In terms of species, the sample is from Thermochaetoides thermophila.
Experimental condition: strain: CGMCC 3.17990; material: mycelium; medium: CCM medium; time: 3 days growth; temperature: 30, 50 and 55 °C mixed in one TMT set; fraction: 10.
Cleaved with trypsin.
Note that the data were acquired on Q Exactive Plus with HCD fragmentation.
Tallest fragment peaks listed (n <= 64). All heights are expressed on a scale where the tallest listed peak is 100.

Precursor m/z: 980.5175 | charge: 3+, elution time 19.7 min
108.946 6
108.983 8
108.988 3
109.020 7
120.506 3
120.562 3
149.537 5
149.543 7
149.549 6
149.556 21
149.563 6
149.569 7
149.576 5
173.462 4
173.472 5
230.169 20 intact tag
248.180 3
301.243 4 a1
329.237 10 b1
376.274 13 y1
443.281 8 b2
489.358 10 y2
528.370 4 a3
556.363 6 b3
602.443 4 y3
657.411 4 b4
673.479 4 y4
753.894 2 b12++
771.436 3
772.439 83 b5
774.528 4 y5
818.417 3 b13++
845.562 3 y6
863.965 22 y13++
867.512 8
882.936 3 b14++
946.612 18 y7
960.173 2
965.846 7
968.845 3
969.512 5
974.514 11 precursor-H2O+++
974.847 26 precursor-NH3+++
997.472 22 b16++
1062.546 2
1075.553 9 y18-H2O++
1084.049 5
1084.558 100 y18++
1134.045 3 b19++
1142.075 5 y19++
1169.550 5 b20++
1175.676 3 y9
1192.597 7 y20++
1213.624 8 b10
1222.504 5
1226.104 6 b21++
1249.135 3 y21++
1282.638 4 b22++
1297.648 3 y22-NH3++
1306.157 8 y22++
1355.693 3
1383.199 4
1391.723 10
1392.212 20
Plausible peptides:
1) [TMT6plex]-VNLTDPSGAEHREENDTATAILK[TMT6plex] - near certain, 99%
Chemical formula: C119[13C]8H209N33[15N]2O44 | Precursor error: -3.2 ppm | Explained intensity: 72% | Protein match: Putative cell division control protein (CTHT_0027280, G0S6Y2) | Location: 12-34 | Taxon: Chaetomium thermophilum | Precursor neutral mass: 2938.531 Da